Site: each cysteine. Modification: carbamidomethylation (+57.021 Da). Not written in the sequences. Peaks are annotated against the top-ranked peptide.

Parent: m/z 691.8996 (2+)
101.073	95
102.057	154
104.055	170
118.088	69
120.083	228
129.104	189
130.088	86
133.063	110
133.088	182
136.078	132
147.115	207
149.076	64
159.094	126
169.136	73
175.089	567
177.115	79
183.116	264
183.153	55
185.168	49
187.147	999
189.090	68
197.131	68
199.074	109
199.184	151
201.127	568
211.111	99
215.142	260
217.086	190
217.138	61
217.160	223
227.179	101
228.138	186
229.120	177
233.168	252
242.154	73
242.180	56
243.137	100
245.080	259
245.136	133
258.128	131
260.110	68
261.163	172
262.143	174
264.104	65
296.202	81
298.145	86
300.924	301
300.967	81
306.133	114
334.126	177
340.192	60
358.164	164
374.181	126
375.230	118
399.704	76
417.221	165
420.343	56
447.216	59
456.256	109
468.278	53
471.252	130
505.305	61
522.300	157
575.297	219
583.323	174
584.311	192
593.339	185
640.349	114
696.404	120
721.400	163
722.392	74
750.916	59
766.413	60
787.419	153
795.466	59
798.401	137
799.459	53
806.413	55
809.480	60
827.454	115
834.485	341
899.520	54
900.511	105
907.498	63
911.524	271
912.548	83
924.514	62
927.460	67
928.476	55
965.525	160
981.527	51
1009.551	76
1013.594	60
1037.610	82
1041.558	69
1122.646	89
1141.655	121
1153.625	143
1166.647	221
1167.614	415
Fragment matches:
118.088: y1
217.160: y2
799.459: y7
912.548: y8
245.080: b2
358.164: b3
471.252: b4
827.454: b7
924.514: b8
1037.610: b9
1166.647: b10
907.498: b8-NH3
217.086: a2
102.057: imm. E
Candidate sequences:
1. N[Deamidated]ELLLKDPLEVV | strong
Modifications: deamidation on N1 | Molecular formula: C63H107N13O21 | Calculated mass: 1381.7704 Da | Error: +10.3 ppm | Intensity explained: 13% | Bond coverage: 9 of 11 | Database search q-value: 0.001 | Precursor neutral mass: 1381.785 Da | Residues whose order the peaks leave open: N1-E2, K6-D7

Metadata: Conditions of this sample: material: bacterial cells; medium: meat simulation medium; time: exponential growth phase. The peptides result from digestion with trypsin. Note that the data were acquired on Q Exactive HF-X with HCD fragmentation.